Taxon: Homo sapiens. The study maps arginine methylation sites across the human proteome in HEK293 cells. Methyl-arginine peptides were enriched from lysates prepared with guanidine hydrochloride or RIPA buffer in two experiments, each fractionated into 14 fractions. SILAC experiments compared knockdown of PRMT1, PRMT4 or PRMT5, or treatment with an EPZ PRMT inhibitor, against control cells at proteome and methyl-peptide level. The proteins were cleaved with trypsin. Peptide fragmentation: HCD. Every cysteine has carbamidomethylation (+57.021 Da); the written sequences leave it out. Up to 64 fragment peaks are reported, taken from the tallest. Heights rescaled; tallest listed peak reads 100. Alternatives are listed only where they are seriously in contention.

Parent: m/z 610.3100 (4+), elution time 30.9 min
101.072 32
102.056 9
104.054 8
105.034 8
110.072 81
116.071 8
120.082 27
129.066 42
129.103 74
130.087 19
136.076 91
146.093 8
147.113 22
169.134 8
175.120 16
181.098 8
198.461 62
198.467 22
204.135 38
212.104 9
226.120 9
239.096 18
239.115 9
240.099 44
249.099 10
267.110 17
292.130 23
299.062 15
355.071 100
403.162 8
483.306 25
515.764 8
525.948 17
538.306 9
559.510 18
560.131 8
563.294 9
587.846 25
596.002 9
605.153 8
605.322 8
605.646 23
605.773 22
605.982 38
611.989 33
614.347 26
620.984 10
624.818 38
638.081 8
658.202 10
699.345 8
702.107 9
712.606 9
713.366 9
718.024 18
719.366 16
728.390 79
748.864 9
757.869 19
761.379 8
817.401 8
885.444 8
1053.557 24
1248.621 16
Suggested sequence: VRGVAMNPVEHPFGGGNHQHIGK, highly likely
Bonds covered: 8 of 22
Source protein: Large ribosomal subunit protein uL2 (RPL8, P62917)
Organism: Homo sapiens
Marked peaks: y1 147.113; y2 204.135; y12 1248.621; y12²⁺ 624.818; y14²⁺ 757.869; b5 483.306; b6 614.347; b7 728.390; b10 1053.557; y1-H2O 129.103; y1-NH3 130.087; y14-H2O²⁺ 748.864; imm Q 101.072; imm E 102.056; imm M 104.054; imm H 110.072; imm F 120.082